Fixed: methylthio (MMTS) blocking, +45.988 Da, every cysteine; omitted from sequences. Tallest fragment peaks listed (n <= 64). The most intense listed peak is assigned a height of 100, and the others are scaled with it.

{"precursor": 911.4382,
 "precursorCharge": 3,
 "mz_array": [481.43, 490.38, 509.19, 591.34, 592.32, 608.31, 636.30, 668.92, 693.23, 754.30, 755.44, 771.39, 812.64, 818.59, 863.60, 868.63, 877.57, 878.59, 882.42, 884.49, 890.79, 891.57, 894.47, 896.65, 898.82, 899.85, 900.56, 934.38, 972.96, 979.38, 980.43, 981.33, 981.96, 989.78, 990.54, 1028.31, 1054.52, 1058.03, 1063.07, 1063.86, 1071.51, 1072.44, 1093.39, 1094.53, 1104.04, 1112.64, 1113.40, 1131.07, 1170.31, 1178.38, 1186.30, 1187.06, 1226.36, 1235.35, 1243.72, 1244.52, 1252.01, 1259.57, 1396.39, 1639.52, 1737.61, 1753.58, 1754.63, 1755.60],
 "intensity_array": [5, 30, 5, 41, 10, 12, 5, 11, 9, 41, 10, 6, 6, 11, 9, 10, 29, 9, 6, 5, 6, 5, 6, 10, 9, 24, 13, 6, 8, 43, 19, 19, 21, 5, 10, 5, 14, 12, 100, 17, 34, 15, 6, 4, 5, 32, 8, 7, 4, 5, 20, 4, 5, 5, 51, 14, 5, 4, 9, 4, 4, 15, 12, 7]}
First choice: VFDFVYYYEGIDKNPQYPFATR
Estimated probability: 0.99
Alternative assignments: none
Chemical formula: C132H178N28O36; Theoretical neutral mass: 2731.2959 Da; Precursor error: -1.1 ppm; Explained intensity: 67%; Cleavages seen: 14 of 21; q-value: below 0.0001; Species: Bemisia tabaci; Precursor neutral mass: 2731.293 Da
Peak identities: 490.38: y8++; 509.19: b4; 591.34: y5; 592.32: y5 isotope; 608.31: b5; 668.92: y11++; 754.30: y6; 755.44: y6 isotope; 771.39: b6; 818.59: y14++; 877.57: b14++; 882.42: y7; 899.85: y15++; 934.38: b7; 979.38: y8; 980.43: y8 isotope; 989.78: b16++; 1063.07: y17++; 1071.51: b17++; 1093.39: y9; 1094.53: y9 isotope; 1112.64: y18++; 1186.30: y19++; 1226.36: b9; 1243.72: y20++; 1396.39: b11; 1639.52: b13; 1753.58: b14; 1754.63: b14 isotope

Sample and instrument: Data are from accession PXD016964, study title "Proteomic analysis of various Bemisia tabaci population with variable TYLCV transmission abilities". Species of origin: Bemisia tabaci. Experimental condition: material: whole adult insects; medium: cotton seedlings. Enzymatic digestion was performed using trypsin. Instrument | LTQ Orbitrap Velos. Fragment m/z values are accurate only to about 0.5.